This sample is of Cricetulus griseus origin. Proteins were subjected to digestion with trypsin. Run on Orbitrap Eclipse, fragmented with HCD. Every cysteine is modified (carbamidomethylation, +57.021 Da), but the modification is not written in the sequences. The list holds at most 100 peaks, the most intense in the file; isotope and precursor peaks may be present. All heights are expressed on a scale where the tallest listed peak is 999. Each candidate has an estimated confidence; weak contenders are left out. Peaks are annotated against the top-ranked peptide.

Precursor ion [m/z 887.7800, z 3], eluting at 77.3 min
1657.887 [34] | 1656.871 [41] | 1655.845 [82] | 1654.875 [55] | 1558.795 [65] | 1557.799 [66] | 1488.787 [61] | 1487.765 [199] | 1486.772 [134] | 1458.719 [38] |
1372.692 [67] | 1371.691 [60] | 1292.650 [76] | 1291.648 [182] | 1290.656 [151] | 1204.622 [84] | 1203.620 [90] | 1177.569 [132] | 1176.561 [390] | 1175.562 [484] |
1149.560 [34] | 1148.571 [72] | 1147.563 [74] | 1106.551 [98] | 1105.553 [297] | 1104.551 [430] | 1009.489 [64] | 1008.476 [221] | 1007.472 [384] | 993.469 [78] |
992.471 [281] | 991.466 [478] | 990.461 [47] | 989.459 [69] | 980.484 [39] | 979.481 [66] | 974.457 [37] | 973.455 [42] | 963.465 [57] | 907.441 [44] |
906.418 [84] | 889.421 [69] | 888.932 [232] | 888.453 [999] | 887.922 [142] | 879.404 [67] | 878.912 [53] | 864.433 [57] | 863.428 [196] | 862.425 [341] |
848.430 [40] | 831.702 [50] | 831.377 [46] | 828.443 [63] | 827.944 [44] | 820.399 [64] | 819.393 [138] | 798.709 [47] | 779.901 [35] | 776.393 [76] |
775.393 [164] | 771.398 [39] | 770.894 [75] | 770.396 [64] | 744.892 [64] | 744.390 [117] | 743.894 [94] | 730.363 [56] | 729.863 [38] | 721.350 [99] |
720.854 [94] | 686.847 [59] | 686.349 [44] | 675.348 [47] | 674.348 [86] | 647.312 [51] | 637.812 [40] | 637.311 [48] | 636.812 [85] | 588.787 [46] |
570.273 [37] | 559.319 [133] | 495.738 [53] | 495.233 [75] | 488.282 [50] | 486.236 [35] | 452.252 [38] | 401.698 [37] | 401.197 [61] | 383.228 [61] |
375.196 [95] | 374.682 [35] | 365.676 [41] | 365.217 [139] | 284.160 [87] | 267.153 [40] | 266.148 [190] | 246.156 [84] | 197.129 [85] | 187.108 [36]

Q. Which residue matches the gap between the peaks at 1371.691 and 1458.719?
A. The residue mass of serine (S) is 87.032, which matches the gap of 87.028.

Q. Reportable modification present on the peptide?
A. No modification to report.

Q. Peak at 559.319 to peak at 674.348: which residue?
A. A residue mass of 115.027, that of aspartate (D), matches the observed gap of 115.029.

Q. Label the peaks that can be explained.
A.
VS internal: 187.108
PV internal: 197.129
y2: 246.156
PAP internal: 266.148
PAP internal iso1: 267.153
PVS internal: 284.160
PAPV internal: 365.217
b7-H2O^2+: 365.676
b7^2+: 374.682
y3: 375.196
PVSV internal: 383.228
b8-H2O^2+: 401.197
b8-H2O^2+ iso1: 401.698
PAPVS internal: 452.252
y4: 488.282
b10-H2O^2+: 495.233
b10-H2O^2+ iso1: 495.738
y5: 559.319
b13^2+: 636.812
b13^2+ iso1: 637.311
b13^2+ iso2: 637.812
b6: 647.312
y6: 674.348
y6 iso1: 675.348
b14^2+: 686.349
y13-NH3^2+: 686.847
b15-H2O^2+: 720.854
b15-NH3^2+: 721.350
b15^2+: 729.863
b15^2+ iso1: 730.363
y14^2+: 743.894
y14^2+ iso1: 744.390
y14^2+ iso2: 744.892
b16-H2O^2+: 770.396
b16-NH3^2+: 770.894
b16-NH3^2+ iso1: 771.398
y7: 775.393
y7 iso1: 776.393
b8: 819.393
b8 iso1: 820.399
y16^2+: 827.944
y16^2+ iso1: 828.443
y8: 862.425
y8 iso1: 863.428
y8 iso2: 864.433
b9: 906.418
y9-H2O: 973.455
y9-H2O iso1: 974.457
a10: 979.481
a10 iso1: 980.484
b10-H2O: 989.459
b10-H2O iso1: 990.461
y9: 991.466
y9 iso1: 992.471
y9 iso2: 993.469
b10: 1007.472
b10 iso1: 1008.476
y10: 1104.551
y10 iso1: 1105.553
y10 iso2: 1106.551
a12: 1147.563
a12 iso1: 1148.571
b12: 1175.562
b12 iso1: 1176.561
b12 iso2: 1177.569
y11: 1203.620
y11 iso1: 1204.622
y12: 1290.656
b14: 1371.691
y13-NH3: 1372.692
b15: 1458.719
y14: 1486.772
y14 iso1: 1487.765
b16: 1557.799
b16 iso1: 1558.795
y16: 1654.875

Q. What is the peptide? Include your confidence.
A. RSSTSQTASTPAPVSVIESTDAIEAR 99%

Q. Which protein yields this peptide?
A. Nucleoprotein TPR (Tpr, A0A8C2MUJ2), residues 714 to 739; number of other genes with the same peptide: 1.

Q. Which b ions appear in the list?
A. b6, b7, b8, b9, b10, b12, b13, b14, b15 and b16.

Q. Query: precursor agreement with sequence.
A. The calculated m/z comes out at 887.7824, for an error of -2.7 ppm.